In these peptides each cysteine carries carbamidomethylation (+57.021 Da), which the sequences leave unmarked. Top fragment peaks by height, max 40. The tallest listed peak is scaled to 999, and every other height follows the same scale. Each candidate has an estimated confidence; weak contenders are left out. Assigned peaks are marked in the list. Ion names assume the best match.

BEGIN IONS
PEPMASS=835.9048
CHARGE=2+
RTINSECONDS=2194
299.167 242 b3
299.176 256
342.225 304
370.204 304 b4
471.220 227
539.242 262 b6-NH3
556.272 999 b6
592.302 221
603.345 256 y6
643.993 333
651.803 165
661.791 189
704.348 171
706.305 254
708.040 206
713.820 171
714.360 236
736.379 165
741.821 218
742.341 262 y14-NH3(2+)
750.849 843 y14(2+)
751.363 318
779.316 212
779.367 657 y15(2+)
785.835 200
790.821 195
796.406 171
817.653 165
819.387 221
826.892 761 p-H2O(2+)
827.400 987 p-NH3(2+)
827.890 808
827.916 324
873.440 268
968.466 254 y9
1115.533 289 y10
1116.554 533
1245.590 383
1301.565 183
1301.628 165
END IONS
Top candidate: IGQAGEFDYSGSQALK
Confidence: probable
Formula: C73H111N19O26
Calculated mass: 1669.7948 Da
Explained intensity: 46%
Bonds covered: 7 of 15
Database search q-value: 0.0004
Precursor neutral mass: 1669.795 Da
Residues whose order the peaks leave open: G5-E6, D8-S10, G11-K16

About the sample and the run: Proteins were subjected to digestion with trypsin. Note that the instrument was timsTOF Pro.